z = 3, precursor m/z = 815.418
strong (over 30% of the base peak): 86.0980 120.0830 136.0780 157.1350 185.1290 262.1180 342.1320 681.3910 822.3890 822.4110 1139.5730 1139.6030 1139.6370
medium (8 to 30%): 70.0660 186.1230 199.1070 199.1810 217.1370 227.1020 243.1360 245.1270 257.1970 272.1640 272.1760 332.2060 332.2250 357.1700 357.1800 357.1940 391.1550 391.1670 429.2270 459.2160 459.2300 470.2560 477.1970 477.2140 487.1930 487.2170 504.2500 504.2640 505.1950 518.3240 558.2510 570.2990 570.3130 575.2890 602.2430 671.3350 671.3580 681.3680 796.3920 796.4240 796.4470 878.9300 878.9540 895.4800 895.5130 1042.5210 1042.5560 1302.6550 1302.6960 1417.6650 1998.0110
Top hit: ALFNELLPEDYPFVDYSVGKK [almost certain]
PTMs: none
Molecular formula: C116H170N24O34
Theoretical neutral mass: 2443.2311 Da
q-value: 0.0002
From protein: DNA-directed RNA polymerase subunit beta' (rpoC, A0A423V2V0)
Protein's organism: Streptomyces globisporus
Precursor neutral mass: 2443.232 Da
Peaks accounted for: 70.0660 (imm. P); 86.0980 (imm. L/I); 120.0830 (imm. F); 136.0780 (imm. Y); 157.1350 (a2+); 185.1290 (b2+); 186.1230 (internal GK); 199.1070 (internal PE-CO); 227.1020 (internal PE); 243.1360 (internal EL); 245.1270 (internal PF); 257.1970 (y2-H2O+); 262.1180 (internal FN); 332.2250 (y3+); 342.1320 (internal PED); 505.1950 (internal PEDY); 518.3240 (y5+); 558.2510 (b5-NH3+); 570.3130 (y10++); 575.2890 (b5+); 602.2430 (internal PEDYP); 671.3350 (b6-NH3+); 681.3910 (y6+); 796.4240 (y7+); 822.4110 (y14++); 878.9540 (y15++); 895.4800 (y8+); 1042.5560 (y9+); 1139.6030 (y10+); 1302.6550 (y11+)

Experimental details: The sample was prepared from Streptomyces globisporus. Conditions of this sample: material: mycelium; setting: rhizosphere isolate of wild medicinal plants; medium: ISP-4 broth; time: 3 days growth; extract: intracellular proteins, tryptic digest. The peptides result from digestion with trypsin. Instrument = TripleTOF 5600.